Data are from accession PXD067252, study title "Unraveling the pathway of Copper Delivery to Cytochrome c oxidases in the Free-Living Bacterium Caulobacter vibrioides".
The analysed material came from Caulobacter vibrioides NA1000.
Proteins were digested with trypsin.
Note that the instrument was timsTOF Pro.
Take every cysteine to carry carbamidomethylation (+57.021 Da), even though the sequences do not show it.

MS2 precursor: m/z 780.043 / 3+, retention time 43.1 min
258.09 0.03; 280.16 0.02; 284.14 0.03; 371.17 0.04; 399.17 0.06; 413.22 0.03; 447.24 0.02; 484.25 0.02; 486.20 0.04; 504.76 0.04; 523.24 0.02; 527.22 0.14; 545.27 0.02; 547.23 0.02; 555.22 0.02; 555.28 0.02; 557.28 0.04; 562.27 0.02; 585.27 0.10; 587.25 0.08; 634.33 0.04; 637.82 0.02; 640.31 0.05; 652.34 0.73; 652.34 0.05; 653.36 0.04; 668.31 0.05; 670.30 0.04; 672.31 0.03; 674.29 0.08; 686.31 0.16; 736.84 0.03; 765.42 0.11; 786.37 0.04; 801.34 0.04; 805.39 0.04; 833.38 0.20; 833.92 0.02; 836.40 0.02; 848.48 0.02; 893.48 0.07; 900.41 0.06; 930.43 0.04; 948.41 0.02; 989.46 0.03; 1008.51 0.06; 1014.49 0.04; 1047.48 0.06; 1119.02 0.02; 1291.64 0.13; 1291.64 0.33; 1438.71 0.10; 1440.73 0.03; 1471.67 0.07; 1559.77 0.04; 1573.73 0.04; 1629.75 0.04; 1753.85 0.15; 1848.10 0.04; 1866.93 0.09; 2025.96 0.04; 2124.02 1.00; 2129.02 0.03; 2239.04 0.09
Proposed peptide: VDPCLSEVFPWDQIPAAHEK
Conf.: secure
Also possible: none close
Molecular formula: C106H156N26O32S
Bonds covered: 15 of 19
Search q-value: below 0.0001
From protein: Alcohol dehydrogenase (CCNA_03181, A0A0H3CCH1)
Fragment annotation:
258.09 → internal PC
284.14 → internal PW
371.17 → internal PCL
399.17 → internal PWD
413.22 → y3
447.24 → y8++
484.25 → y4
504.76 → y9++
527.22 → internal PWDQ
555.28 → y5
557.28 → a5
585.27 → b5
587.25 → internal PCLSE
634.33 → y6-H2O
637.82 → y11-NH3++
640.31 → internal PWDQI
652.34 → y6
672.31 → b6
686.31 → internal PCLSEV
765.42 → y7
801.34 → b7
833.92 → y14++
893.48 → y8
900.41 → b8
1008.51 → y9
1047.48 → b9
1291.64 → y11
1438.71 → y12
1753.85 → y15
1866.93 → y16
2124.02 → y18
2239.04 → y19